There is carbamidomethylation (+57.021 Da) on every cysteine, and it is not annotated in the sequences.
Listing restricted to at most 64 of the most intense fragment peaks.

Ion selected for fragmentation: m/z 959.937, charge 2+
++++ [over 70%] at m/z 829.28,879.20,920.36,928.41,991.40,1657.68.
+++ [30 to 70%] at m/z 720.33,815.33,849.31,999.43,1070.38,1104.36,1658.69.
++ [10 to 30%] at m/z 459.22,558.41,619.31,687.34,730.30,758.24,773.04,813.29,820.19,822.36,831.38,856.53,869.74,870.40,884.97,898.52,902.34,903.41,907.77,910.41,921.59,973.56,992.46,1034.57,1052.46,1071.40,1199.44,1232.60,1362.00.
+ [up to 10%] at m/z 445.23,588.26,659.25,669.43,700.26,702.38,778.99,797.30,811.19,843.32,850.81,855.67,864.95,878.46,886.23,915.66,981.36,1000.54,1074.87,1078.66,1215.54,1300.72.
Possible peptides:
1) DDVDLEQIAAETHGYVGS (99%)
PTMs: none
Share of listed intensity explained: 71%
Bond coverage: 10 of 17
Protein's organism: Schizosaccharomyces pombe
Neutral mass: 1917.859 Da
Identified fragments: {"619.31": "y6+", "720.33": "y7+", "849.31": "y8+", "920.36": "y9+", "991.40": "y10+", "1104.36": "y11+", "1232.60": "y12+", "445.23": "b4+", "687.34": "b6+", "815.33": "b7+", "928.41": "b8+", "999.43": "b9+", "1070.38": "b10+", "1199.44": "b11+", "1657.68": "b15+", "829.28": "b15++", "879.20": "b16++", "702.38": "y7-H2O+", "831.38": "y8-H2O+", "1215.54": "y12-NH3+", "797.30": "b7-H2O+", "910.41": "b8-H2O+", "981.36": "b9-H2O+", "1052.46": "b10-H2O+", "659.25": "a6+", "902.34": "y9-H2O+ or y17++", "992.46": "y10+ 13C", "1000.54": "b9+ 13C", "1071.40": "b10+ 13C", "1658.69": "b15+ 13C"}

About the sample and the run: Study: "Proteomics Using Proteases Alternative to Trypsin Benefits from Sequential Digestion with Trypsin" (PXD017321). Sample: Schizosaccharomyces pombe OY26. Conditions of this sample: strain: oy26; material: whole cell lysate; extract: in-gel digest with AspN. The protease here was Asp-N. Mass spectrometer: LTQ Orbitrap Elite. Fragmentation method: CID. Fragment masses are of low resolution, good to about 0.5 m/z.